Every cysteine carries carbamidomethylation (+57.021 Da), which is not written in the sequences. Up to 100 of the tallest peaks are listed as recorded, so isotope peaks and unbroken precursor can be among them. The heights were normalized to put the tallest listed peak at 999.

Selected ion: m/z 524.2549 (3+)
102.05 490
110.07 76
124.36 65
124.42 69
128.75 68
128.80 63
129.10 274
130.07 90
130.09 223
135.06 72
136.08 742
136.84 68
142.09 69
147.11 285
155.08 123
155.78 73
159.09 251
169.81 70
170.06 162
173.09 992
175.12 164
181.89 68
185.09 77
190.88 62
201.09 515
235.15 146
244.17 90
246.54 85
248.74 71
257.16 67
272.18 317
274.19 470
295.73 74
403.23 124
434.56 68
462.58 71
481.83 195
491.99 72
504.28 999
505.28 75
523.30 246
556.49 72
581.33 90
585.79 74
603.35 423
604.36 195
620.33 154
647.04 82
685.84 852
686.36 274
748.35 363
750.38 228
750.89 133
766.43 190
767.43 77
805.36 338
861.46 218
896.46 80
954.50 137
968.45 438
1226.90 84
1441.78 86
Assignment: AEMERSTYVTEVR
Match confidence: almost certain
Elemental formula: C65H107N19O24S | Calculated mass: 1569.7457 Da | Error: -1.8 ppm | Explained intensity: 50% | Source protein: Kinectin (KTN1, Q86UP2) | Organism: Homo sapiens | Order taken from the database: A1-E2, E4-R5, S6-T7
Peaks accounted for:
175.12 y1
274.19 y2
403.23 y3
504.28 y4
603.35 y5
954.50 y8
620.33 y10^2
685.84 y11^2
201.09 b2
805.36 b7
257.16 y2-NH3
173.09 a2
102.05 E immonium
136.08 Y immonium
505.28 y4 isotope

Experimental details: The material is from Homo sapiens. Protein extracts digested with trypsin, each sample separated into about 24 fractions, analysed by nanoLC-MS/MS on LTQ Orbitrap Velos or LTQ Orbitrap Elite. The protease used was trypsin. How were the ions fragmented? By HCD.